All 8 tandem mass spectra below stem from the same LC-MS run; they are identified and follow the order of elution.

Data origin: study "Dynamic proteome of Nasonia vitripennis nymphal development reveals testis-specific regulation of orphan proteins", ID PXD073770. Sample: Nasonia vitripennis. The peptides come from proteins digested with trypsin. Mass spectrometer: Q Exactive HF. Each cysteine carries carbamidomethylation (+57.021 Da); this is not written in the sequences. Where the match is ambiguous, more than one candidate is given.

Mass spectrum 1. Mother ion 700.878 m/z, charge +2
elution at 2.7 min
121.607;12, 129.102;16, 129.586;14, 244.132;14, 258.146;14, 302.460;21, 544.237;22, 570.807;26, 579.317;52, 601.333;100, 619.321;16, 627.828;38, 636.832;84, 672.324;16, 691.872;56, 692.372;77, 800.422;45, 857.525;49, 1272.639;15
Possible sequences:
* KDQGDKKPTQQK 0.99
Identified fragments: 601.333 -> y5; 857.525 -> y7; 579.317 -> y10^2+; 1272.639 -> y11; 636.832 -> y11^2+; 244.132 -> b2; 544.237 -> b5; 672.324 -> b6; 800.422 -> b7; 627.828 -> b11^2+; 129.102 -> y1-H2O; 258.146 -> y2-NH3; 570.807 -> y10-NH3^2+; 619.321 -> b11-NH3^2+; 691.872 -> precursor-H2O^2+; 692.372 -> precursor-NH3^2+

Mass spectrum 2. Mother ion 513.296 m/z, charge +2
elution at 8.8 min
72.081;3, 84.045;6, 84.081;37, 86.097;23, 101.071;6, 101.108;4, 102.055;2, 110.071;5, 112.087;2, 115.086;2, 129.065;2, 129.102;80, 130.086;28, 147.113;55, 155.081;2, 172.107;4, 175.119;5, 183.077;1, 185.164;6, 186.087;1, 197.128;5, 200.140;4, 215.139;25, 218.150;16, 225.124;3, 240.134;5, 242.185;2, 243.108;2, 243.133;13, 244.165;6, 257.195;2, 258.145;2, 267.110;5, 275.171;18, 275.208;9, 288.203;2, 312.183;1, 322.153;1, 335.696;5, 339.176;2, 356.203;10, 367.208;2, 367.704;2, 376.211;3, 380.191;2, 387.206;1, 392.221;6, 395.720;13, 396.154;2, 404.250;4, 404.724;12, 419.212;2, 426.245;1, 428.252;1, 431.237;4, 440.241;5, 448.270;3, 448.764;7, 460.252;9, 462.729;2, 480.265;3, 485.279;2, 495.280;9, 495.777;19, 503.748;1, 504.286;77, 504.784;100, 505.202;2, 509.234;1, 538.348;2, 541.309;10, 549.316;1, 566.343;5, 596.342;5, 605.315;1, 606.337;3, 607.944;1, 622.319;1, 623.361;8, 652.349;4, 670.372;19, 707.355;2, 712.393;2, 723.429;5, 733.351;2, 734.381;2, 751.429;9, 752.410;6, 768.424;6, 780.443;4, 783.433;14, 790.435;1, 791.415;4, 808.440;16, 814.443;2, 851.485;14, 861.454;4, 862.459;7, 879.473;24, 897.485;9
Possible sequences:
* QARPLGQGAK 0.99
Identified fragments: 147.113 -> y1; 218.150 -> y2; 275.171 -> y3; 460.252 -> y5; 335.696 -> y7^2+; 356.203 -> b3; 566.343 -> b5; 623.361 -> b6; 312.183 -> b6^2+; 751.429 -> b7; 376.211 -> b7^2+; 808.440 -> b8; 404.724 -> b8^2+; 879.473 -> b9; 440.241 -> b9^2+; 129.102 -> y1-H2O; 130.086 -> y1-NH3; 200.140 -> y2-H2O; 258.145 -> y3-NH3; 183.077 -> b2-NH3; 339.176 -> b3-NH3; 549.316 -> b5-NH3; 606.337 -> b6-NH3; 367.208 -> b7-H2O^2+; 367.704 -> b7-NH3^2+; 790.435 -> b8-H2O; 791.415 -> b8-NH3; 395.720 -> b8-H2O^2+; 862.459 -> b9-NH3; 431.237 -> b9-H2O^2+; 101.071 -> a1; 172.107 -> a2; 538.348 -> a5; 723.429 -> a7; 780.443 -> a8; 851.485 -> a9; 504.286 -> precursor-H2O^2+; 504.784 -> precursor-NH3^2+; 129.065 -> GA internal; 186.087 -> GQ internal; 243.108 -> GQG internal; 84.045 -> Imm-Q-NH3; 84.081 -> Imm-K-NH3; 86.097 -> Imm-L/I; 101.108 -> Imm-K; 112.087 -> Imm-R-NH3

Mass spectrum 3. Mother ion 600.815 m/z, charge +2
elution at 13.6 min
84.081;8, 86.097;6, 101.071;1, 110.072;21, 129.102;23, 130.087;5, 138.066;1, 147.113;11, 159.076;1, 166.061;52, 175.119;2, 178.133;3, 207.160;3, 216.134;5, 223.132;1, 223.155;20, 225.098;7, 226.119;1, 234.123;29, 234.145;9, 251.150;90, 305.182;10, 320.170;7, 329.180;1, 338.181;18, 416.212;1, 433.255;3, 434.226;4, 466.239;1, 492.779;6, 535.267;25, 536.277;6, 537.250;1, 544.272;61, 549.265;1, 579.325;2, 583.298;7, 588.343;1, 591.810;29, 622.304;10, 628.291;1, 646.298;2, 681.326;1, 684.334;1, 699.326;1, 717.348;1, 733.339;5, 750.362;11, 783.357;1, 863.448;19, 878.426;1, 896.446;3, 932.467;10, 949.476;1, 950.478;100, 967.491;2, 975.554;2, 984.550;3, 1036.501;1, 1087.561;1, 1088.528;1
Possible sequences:
* IHSLQSTEASK 0.99
Identified fragments: 147.113 -> y1; 234.145 -> y2; 305.182 -> y3; 434.226 -> y4; 535.267 -> y5; 622.304 -> y6; 750.362 -> y7; 863.448 -> y8; 950.478 -> y9; 544.272 -> y10^2+; 251.150 -> b2; 338.181 -> b3; 579.325 -> b5; 896.446 -> b8; 967.491 -> b9; 129.102 -> y1-H2O; 130.087 -> y1-NH3; 216.134 -> y2-H2O; 416.212 -> y4-H2O; 733.339 -> y7-NH3; 932.467 -> y9-H2O; 320.170 -> b3-H2O; 433.255 -> b4-H2O; 949.476 -> b9-H2O; 1036.501 -> b10-H2O; 223.155 -> a2; 591.810 -> precursor-H2O^2+; 159.076 -> AS internal; 225.098 -> HS internal; 329.180 -> SLQ internal; 466.239 -> HSLQ internal; 84.081 -> Imm-K-NH3; 86.097 -> Imm-L/I; 101.071 -> Imm-Q; 110.072 -> Imm-H

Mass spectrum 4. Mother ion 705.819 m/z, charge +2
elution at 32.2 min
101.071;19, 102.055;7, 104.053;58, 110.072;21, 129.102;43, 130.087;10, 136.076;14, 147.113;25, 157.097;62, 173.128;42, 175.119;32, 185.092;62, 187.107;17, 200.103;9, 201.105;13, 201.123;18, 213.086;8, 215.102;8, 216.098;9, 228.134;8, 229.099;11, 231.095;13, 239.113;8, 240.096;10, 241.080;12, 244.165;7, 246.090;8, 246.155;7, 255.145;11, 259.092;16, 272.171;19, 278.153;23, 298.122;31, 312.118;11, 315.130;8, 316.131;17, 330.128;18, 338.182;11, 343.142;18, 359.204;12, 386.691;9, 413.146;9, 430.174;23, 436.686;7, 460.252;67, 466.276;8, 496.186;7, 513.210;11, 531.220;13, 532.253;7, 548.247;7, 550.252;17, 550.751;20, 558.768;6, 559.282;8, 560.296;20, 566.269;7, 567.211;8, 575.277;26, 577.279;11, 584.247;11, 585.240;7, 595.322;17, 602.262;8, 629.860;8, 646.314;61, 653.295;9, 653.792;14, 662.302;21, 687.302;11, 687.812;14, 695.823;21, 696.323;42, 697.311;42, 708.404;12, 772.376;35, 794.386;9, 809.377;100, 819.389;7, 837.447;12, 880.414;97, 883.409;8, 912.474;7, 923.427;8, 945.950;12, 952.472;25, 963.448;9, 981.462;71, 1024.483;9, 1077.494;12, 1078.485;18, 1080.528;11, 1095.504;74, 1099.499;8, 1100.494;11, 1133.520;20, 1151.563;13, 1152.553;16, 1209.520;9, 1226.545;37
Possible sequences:
* SPMNTAYADTSPR 0.99
Identified fragments: 175.119 -> y1; 272.171 -> y2; 359.204 -> y3; 460.252 -> y4; 575.277 -> y5; 646.314 -> y6; 809.377 -> y7; 880.414 -> y8; 981.462 -> y9; 1095.504 -> y10; 1226.545 -> y11; 662.302 -> y12^2+; 185.092 -> b2; 316.131 -> b3; 430.174 -> b4; 531.220 -> b5; 602.262 -> b6; 255.145 -> y2-NH3; 963.448 -> y9-H2O; 1077.494 -> y10-H2O; 1078.485 -> y10-NH3; 1209.520 -> y11-NH3; 653.295 -> y12-H2O^2+; 653.792 -> y12-NH3^2+; 298.122 -> b3-H2O; 413.146 -> b4-NH3; 513.210 -> b5-H2O; 584.247 -> b6-H2O; 157.097 -> a2; 697.311 -> precursor-NH3^2+; 201.105 -> PM-CO internal; 216.098 -> NT internal; 229.099 -> PM internal; 246.090 -> MN internal; 343.142 -> PMN internal; 104.053 -> Imm-M; 136.076 -> Imm-Y
Probably mixed in: EEAQDEIEKYR [z=2] - 259.092 -> b2; 330.128 -> b3; 338.182 -> y2; 466.276 -> y3; 595.322 -> y4; 708.404 -> y5; 837.447 -> y6; 952.472 -> y7; 1080.528 -> y8; 1151.563 -> y9

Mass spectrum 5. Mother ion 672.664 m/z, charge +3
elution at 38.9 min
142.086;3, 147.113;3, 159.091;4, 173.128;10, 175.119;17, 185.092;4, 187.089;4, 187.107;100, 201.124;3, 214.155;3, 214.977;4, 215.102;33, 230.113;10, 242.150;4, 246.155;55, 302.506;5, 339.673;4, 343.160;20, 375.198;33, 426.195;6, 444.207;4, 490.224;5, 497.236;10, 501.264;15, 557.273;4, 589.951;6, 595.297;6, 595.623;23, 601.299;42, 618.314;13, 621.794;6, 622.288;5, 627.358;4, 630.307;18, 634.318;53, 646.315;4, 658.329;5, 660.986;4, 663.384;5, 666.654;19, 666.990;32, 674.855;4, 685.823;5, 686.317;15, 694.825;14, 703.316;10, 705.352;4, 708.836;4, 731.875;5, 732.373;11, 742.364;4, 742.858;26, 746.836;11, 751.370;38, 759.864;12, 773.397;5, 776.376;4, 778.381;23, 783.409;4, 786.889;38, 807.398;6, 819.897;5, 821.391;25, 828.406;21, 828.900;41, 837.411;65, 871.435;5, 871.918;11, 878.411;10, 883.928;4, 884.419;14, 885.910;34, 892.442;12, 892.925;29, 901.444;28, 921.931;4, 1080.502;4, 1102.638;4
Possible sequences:
* DVQTALEEEQRARDEAR 0.99
Identified fragments: 175.119 -> y1; 246.155 -> y2; 375.198 -> y3; 490.224 -> y4; 501.264 -> y8^2+; 630.307 -> y10^2+; 694.825 -> y11^2+; 751.370 -> y12^2+; 786.889 -> y13^2+; 837.411 -> y14^2+; 901.444 -> y15^2+; 601.299 -> y15^3+; 634.318 -> y16^3+; 215.102 -> b2; 343.160 -> b3; 444.207 -> b4; 685.823 -> b12^2+; 821.391 -> b14^2+; 885.910 -> b15^2+; 557.273 -> y9-NH3^2+; 621.794 -> y10-NH3^2+; 686.317 -> y11-NH3^2+; 742.364 -> y12-H2O^2+; 742.858 -> y12-NH3^2+; 778.381 -> y13-NH3^2+; 828.406 -> y14-H2O^2+; 828.900 -> y14-NH3^2+; 892.442 -> y15-H2O^2+; 892.925 -> y15-NH3^2+; 426.195 -> b4-H2O; 497.236 -> b5-H2O; 187.107 -> a2; 666.654 -> precursor-H2O^3+; 666.990 -> precursor-NH3^3+; 230.113 -> QT internal

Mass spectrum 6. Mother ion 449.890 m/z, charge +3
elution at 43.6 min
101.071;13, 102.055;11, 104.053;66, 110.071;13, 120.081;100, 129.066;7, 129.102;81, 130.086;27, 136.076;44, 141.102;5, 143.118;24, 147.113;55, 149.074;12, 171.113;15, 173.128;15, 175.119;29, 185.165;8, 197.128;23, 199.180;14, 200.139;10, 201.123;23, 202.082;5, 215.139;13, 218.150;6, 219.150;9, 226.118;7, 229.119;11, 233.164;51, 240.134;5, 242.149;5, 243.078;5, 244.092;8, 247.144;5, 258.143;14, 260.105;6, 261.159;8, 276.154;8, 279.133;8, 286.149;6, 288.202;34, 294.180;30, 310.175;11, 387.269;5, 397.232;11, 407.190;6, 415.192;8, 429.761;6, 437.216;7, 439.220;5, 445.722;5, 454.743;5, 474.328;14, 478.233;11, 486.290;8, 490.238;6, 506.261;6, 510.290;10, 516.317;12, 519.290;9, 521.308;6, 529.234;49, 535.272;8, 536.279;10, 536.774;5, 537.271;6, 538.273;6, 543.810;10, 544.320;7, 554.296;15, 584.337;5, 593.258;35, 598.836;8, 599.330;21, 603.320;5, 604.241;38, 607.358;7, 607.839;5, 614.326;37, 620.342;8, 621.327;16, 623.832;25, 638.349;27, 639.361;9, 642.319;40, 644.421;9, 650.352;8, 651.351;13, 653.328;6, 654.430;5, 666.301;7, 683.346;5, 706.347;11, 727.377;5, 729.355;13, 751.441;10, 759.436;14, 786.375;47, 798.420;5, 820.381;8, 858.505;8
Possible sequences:
* REENLIDAMEK 0.99
Identified fragments: 147.113 -> y1; 276.154 -> y2; 407.190 -> y3; 478.233 -> y4; 593.258 -> y5; 706.347 -> y6; 286.149 -> b2; 415.192 -> b3; 529.234 -> b4; 642.319 -> b5; 129.102 -> y1-H2O; 130.086 -> y1-NH3; 258.143 -> y2-H2O; 614.326 -> a5; 102.055 -> Imm-E; 104.053 -> Imm-M
Probably mixed in: EHGLVFMETSAK [z=3] - 218.150 -> y2; 437.216 -> b4; 535.272 -> y5; 536.279 -> b5; 683.346 -> b6

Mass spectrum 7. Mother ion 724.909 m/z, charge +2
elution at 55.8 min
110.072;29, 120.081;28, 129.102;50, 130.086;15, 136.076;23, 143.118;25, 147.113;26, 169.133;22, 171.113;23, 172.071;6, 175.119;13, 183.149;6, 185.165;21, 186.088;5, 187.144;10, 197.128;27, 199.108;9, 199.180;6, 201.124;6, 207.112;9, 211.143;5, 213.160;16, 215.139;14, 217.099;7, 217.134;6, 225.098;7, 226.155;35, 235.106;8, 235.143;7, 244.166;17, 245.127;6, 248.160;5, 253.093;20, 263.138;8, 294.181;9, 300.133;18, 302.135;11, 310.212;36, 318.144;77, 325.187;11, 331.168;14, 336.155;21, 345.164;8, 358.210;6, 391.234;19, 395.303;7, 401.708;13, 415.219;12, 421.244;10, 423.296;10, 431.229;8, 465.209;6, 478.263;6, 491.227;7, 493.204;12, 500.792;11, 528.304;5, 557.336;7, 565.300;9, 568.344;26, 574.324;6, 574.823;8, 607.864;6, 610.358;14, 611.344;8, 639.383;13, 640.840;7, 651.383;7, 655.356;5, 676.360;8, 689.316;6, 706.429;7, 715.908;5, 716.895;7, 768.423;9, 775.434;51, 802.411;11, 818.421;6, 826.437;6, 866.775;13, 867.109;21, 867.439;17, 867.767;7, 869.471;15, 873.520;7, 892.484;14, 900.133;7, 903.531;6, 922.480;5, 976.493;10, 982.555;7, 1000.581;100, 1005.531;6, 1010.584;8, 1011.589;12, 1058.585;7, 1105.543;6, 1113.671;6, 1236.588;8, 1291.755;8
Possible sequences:
* FSTLPKPISSPFK 0.99
Identified fragments: 147.113 -> y1; 294.181 -> y2; 391.234 -> y3; 478.263 -> y4; 565.300 -> y5; 775.434 -> y7; 903.531 -> y8; 1000.581 -> y9; 500.792 -> y9^2+; 1113.671 -> y10; 557.336 -> y10^2+; 607.864 -> y11^2+; 651.383 -> y12^2+; 235.106 -> b2; 336.155 -> b3; 1058.585 -> b10; 129.102 -> y1-H2O; 130.086 -> y1-NH3; 217.099 -> b2-H2O; 318.144 -> b3-H2O; 431.229 -> b4-H2O; 207.112 -> a2; 715.908 -> precursor-H2O^2+; 610.358 -> PKPISS internal; 120.081 -> Imm-F

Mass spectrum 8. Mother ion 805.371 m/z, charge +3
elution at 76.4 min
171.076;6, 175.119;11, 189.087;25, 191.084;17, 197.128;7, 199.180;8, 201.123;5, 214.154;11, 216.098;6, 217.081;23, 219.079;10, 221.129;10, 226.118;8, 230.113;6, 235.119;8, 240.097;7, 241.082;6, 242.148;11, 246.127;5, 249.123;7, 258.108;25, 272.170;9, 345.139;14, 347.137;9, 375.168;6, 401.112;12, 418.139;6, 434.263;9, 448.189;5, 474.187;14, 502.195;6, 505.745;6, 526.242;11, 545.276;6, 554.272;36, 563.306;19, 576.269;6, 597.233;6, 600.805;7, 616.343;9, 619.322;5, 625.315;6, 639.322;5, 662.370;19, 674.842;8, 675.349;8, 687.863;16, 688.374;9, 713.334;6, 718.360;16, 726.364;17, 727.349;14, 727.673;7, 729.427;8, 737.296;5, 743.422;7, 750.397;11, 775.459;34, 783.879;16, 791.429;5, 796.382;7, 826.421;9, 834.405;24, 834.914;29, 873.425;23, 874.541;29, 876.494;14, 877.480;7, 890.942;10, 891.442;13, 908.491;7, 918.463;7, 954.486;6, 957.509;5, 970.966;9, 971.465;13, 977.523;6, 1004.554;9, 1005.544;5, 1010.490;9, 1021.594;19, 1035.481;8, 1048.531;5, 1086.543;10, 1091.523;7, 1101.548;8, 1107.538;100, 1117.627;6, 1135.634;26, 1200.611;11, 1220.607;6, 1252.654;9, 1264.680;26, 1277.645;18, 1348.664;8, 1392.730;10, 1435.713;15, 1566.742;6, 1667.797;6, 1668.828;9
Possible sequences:
* SEQECLTMSAGLPHFTVGYMR 0.99
Identified fragments: 175.119 -> y1; 235.119 -> y3^2+; 526.242 -> y4; 625.315 -> y5; 726.364 -> y6; 873.425 -> y7; 1010.490 -> y8; 505.745 -> y8^2+; 1107.538 -> y9; 554.272 -> y9^2+; 1220.607 -> y10; 1277.645 -> y11; 639.322 -> y11^2+; 1348.664 -> y12; 674.842 -> y12^2+; 1435.713 -> y13; 718.360 -> y13^2+; 1566.742 -> y14; 783.879 -> y14^2+; 1667.797 -> y15; 834.405 -> y15^2+; 890.942 -> y16^2+; 970.966 -> y17^2+; 1035.481 -> y18^2+; 217.081 -> b2; 345.139 -> b3; 474.187 -> b4; 189.087 -> a2; 216.098 -> SAG internal; 242.148 -> AGL internal; 347.137 -> MSAG internal; 375.168 -> CLT internal; 418.139 -> QEC internal; 675.349 -> y12^2+ 13C; 834.914 -> y15^2+ 13C; 891.442 -> y16^2+ 13C; 971.465 -> y17^2+ 13C